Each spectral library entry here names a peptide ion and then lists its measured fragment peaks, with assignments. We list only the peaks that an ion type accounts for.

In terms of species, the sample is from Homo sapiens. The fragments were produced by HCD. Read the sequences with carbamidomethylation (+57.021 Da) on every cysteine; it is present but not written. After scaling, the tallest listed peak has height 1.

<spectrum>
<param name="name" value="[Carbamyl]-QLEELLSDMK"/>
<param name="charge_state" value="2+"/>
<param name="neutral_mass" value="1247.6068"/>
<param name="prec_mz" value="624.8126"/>
<mz>101.071 102.055 104.053 129.102 130.087 144.077 147.113 172.072 215.140 225.123 243.134 259.093 268.129 278.153 285.156 316.152 354.167 372.176 393.179 397.172 414.199 429.233 462.203 480.212 485.259 526.216 543.241 575.286 593.296 656.324 706.381 817.414 835.422 946.457 964.465 1077.549</mz>
<h>0.201 0.073 0.053 0.178 0.063 0.398 0.129 1.000 0.038 0.019 0.099 0.083 0.156 0.379 0.236 0.063 0.054 0.144 0.140 0.201 0.115 0.020 0.044 0.490 0.051 0.142 0.113 0.023 0.334 0.016 0.343 0.112 0.486 0.094 0.338 0.345</h>
<label>"imm Q" "imm E" "imm M" "y1-H2O" "y1-NH3" "a1" "y1" "b1" "internal LE-CO" "internal LE-H2O" "internal LE" "internal EE" "b2-NH3" "y2" "b2" "internal LSD" "internal LEE-H2O" "internal LEE" "y3" "b3-NH3" "b3" "internal LLSD" "y4-H2O" "y4" "internal LEEL" "b4-NH3" "b4" "y5-H2O" "y5" "b5" "y6" "y7-H2O" "y7" "y8-H2O" "y8" "y9"</label>
</spectrum>
Probability correct: 0.99

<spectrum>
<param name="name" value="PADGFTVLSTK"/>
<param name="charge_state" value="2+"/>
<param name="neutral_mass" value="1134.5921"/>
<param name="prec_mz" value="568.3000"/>
<mz>120.081 129.102 130.087 141.102 147.113 169.097 173.129 201.124 248.161 284.124 335.193 341.147 448.277 547.346 559.297 571.252 648.393 795.460 852.483 967.510 1038.546</mz>
<h>0.232 0.499 0.193 1.000 0.370 0.655 0.106 0.159 0.122 0.358 0.328 0.111 0.212 0.090 0.169 0.081 0.230 0.081 0.301 0.807 0.638</h>
<label>"imm F" "y1-H2O" "y1-NH3" "a2" "y1" "b2" "internal TV-CO" "internal TV" "y2" "b3" "y3" "b4" "y4" "y5" "parent-H2O^2+" "b6-H2O" "y6" "y7" "y8" "y9" "y10"</label>
</spectrum>
Probability correct: 0.90

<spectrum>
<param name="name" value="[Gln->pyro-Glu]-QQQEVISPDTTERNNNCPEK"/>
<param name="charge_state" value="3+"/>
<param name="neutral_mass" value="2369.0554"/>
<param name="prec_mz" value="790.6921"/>
<mz>201.123 212.103 213.088 222.088 227.103 230.113 240.098 257.124 258.109 258.142 351.129 355.197 357.177 368.156 373.208 469.205 480.172 497.199 516.213 533.237 568.270 579.242 596.267 681.807 739.324 778.841 779.336 787.848 822.364 822.852 831.364 878.895 879.394 887.904 928.925 929.428 937.441 992.954 993.456 1001.961 1031.474 1160.504 1574.695</mz>
<h>0.039 0.062 0.040 0.069 0.074 0.031 0.394 0.058 0.500 0.027 0.125 0.037 0.149 0.696 0.336 0.073 0.193 1.000 0.045 0.100 0.059 0.053 0.239 0.171 0.062 0.030 0.095 0.506 0.040 0.127 0.909 0.034 0.098 0.869 0.029 0.038 0.286 0.032 0.043 0.133 0.050 0.027 0.051</h>
<label>"internal IS" "a2" "internal PD" "b2-H2O" "internal PE" "internal QE-CO" "b2" "internal QQ" "internal QE" "y2-H2O" "b3-NH3" "y3-H2O" "internal QEV" "b3" "y3" "a4" "b4-NH3" "b4" "y4-NH3" "y4" "a5" "b5-NH3" "b5" "y11^2+" "y12^2+" "y13-H2O^2+" "y13-NH3^2+" "y13^2+" "y14-H2O^2+" "y14-NH3^2+" "y14^2+" "y15-H2O^2+" "y15-NH3^2+" "y15^2+" "y16-NH3^2+" "y16-NH3^2+ isotope" "y16^2+" "y17-H2O^2+" "y17-NH3^2+" "y17^2+" "y8" "y9" "y13"</label>
</spectrum>
Probability correct: 0.99

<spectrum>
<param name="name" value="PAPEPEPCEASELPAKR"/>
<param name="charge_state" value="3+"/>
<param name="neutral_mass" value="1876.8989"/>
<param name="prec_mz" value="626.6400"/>
<mz>102.055 141.102 169.097 175.119 199.108 201.087 217.082 227.103 230.096 236.156 258.091 292.698 324.155 387.133 395.193 453.198 471.305 570.611 570.945 580.789 584.388 594.287 613.229 621.288 629.317 684.834 713.433 742.365 797.884 800.463 855.413 871.501 1000.538 1257.628</mz>
<h>0.305 0.472 0.449 0.220 0.426 0.064 0.064 0.723 0.053 0.059 0.032 0.053 0.064 0.097 0.179 0.161 0.522 0.205 0.245 0.050 0.188 0.069 0.056 0.204 0.891 0.051 0.091 1.000 0.109 0.242 0.404 0.152 0.083 0.180</h>
<label>"imm E" "a2" "b2" "y1" "internal PE-CO" "internal EA" "internal SE" "internal PE" "internal PC-CO" "y4^2+" "internal PC" "y5^2+" "internal PEP" "internal EPC" "b4" "internal PEPE" "y4" "y15^3+" "y15^3+ isotope" "y10^2+" "y5" "y16^3+" "internal PEPCE" "b6" "y11^2+" "y12-H2O^2+" "y6" "y13^2+" "y14-H2O^2+" "y7" "y15^2+" "y8" "y9" "y11"</label>
</spectrum>
Probability correct: 0.99